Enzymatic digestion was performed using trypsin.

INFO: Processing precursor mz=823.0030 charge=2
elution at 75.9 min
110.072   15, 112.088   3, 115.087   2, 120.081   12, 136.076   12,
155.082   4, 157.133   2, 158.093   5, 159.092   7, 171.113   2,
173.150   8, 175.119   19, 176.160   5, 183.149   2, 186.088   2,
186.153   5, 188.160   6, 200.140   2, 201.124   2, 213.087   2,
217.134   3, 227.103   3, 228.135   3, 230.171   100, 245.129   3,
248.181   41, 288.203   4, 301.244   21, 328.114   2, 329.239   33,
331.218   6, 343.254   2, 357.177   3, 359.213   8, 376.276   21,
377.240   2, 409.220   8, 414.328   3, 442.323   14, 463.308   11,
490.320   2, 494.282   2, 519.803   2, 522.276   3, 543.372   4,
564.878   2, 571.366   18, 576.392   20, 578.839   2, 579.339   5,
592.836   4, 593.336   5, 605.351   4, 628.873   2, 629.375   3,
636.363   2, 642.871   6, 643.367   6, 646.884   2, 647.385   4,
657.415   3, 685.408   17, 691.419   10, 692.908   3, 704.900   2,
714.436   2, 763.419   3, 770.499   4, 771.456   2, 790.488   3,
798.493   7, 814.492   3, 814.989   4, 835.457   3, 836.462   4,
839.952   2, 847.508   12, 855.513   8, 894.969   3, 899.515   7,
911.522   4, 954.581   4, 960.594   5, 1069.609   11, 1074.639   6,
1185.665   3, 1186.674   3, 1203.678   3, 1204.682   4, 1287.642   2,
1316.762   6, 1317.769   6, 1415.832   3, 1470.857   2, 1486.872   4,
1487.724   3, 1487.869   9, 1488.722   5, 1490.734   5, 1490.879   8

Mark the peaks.
230.171: cleaved tag | 301.244: a1 | 329.239: b1 | 357.177: int(LEN) | 376.276: y1 | 414.328: a2 | 442.323: b2 | 463.308: y2 | 543.372: a3 | 571.366: b3 | 576.392: y3 | 593.336: y9-H2O 2+ | 657.415: a4 | 685.408: b4 | 691.419: y4 | 770.499: a5 | 790.488: y5 | 798.493: b5 | 814.492: precursor-NH3 2+ | 814.989: precursor-NH3 2+ isotope | 847.508: y6 | 855.513: b6 | 954.581: b7 | 960.594: y7 | 1069.609: b8 | 1074.639: y8 | 1185.665: y9-H2O | 1186.674: y9-H2O isotope | 1203.678: y9 | 1204.682: y9 isotope | 1316.762: y10 | 1317.769: y10 isotope

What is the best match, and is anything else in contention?
- [TMT6plex]-VLENLGVDLSK[TMT6plex]	firm